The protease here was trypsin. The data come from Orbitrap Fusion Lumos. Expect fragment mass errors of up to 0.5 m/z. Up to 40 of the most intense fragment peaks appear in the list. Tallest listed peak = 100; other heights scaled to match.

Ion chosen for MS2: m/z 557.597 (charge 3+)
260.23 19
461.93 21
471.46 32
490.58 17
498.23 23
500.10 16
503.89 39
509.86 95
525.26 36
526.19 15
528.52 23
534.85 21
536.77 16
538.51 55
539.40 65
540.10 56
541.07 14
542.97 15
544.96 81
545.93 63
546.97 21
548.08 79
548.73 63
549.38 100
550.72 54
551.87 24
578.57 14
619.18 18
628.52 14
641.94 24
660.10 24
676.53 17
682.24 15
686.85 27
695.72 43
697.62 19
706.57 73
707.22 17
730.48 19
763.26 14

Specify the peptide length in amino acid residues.
Residues: 15.

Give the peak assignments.
260.23 y2 +IK; 676.53 y6; 471.46 y8^2+ +HQ; 578.57 y10^2+ +VD; 660.10 y11^2+ +Y; 695.72 y12^2+ +A; 509.86 y13^3+ +H; 730.48 b7; 548.73 b10^2+ +HQT; 641.94 b12^2+ +AD; 706.57 b13^2+ +E; 498.23 b9^2+ or b5-18

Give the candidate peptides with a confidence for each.
SGHAYVDHQTADEIK 99%